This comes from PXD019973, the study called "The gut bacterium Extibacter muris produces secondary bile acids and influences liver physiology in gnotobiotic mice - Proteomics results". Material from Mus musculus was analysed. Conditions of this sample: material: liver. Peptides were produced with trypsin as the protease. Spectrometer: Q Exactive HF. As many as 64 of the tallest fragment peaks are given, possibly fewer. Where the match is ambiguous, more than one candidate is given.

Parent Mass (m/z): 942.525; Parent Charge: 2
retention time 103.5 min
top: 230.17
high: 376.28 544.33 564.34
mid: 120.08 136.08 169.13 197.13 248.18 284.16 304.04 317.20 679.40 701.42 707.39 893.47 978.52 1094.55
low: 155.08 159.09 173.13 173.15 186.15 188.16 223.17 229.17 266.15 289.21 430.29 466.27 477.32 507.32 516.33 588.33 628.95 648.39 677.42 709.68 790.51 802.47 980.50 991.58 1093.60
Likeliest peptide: (+229.16)-SLNYWSNLLGMK(+229.16) - very high, 99%
Calculated monoisotopic mass: 1883.0381 Da
Intensity explained: 61%
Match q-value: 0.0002
Organism: Mus musculus
Observed mass: 1883.035 Da
Fragment matches: 376.28 (y1); 507.32 (y2); 564.34 (y3); 677.42 (y4); 790.51 (y5); 991.58 (y7); 317.20 (b1); 430.29 (b2); 544.33 (b3); 707.39 (b4); 893.47 (b5); 980.50 (b6); 1094.55 (b7); 289.21 (a1); 516.33 (a3); 679.40 (a4); 136.08 (immonium Y); 159.09 (immonium W); 230.17 (intact tag)